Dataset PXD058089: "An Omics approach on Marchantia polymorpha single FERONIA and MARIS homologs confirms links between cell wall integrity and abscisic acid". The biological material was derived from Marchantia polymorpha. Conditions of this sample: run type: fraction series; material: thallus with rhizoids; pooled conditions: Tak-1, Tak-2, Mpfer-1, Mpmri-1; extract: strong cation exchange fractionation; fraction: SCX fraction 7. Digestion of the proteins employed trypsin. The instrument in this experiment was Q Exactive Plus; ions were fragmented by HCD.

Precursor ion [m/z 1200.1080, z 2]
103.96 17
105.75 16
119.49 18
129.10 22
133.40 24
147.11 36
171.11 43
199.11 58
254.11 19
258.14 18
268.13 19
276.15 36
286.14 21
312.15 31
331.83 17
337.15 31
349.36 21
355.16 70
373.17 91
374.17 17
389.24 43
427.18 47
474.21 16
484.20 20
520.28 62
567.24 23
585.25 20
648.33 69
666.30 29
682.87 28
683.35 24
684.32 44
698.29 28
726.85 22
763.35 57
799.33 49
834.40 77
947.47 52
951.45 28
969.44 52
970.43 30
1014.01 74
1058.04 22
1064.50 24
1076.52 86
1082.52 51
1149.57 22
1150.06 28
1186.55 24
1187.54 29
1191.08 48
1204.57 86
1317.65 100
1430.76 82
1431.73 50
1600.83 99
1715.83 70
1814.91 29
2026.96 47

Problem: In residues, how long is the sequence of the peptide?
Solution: A total of 22 residues.

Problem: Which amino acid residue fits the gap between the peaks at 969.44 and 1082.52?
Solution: gap=113.08; residue=leucine or isoleucine (L/I); residue mass=113.08

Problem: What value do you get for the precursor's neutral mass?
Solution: Evaluating 2 × (m/z − 1.00728) gives 2398.201 Da.

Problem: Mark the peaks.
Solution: 147.11 is y1, 276.15 is y2, 389.24 is y3, 520.28 is y4, 648.33 is y5, 763.35 is y6, 834.40 is y7, 947.47 is y8, 1076.52 is y9, 1204.57 is y10, 1317.65 is y11, 1430.76 is y12, 1600.83 is y14, 1814.91 is y16, 1014.01 is y18^2, 1149.57 is y21^2, 199.11 is b2, 286.14 is b3, 373.17 is b4, 585.25 is b6, 684.32 is b7, 799.33 is b8, 969.44 is b10, 1082.52 is b11, 129.10 is y1-H2O, 1186.55 is y10-H2O, 1187.54 is y10-NH3, 268.13 is b3-H2O, 355.16 is b4-H2O, 567.24 is b6-H2O, 666.30 is b7-H2O, 951.45 is b10-H2O, 1064.50 is b11-H2O, 171.11 is a2, 258.14 is a3, 1191.08 is p-H2O^2, 312.15 is PDV internal, 427.18 is PDVD internal, 484.20 is PSSPD internal

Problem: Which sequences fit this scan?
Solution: TPSSPDVDGLLLQEIADQMLEK (confidence 0.99)

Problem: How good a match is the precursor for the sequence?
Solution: Calc. m/z 1200.1042, error +3.2 ppm.

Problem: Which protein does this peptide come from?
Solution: serine C-palmitoyltransferase (MARPO_0025s0004, A0A2R6XB09), residues 402 to 423.

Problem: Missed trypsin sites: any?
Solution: No missed sites.

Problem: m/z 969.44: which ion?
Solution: m/z 969.44 is labelled b10, which refers to the first 10 residues (TPSSPDVDGL), charge 1+.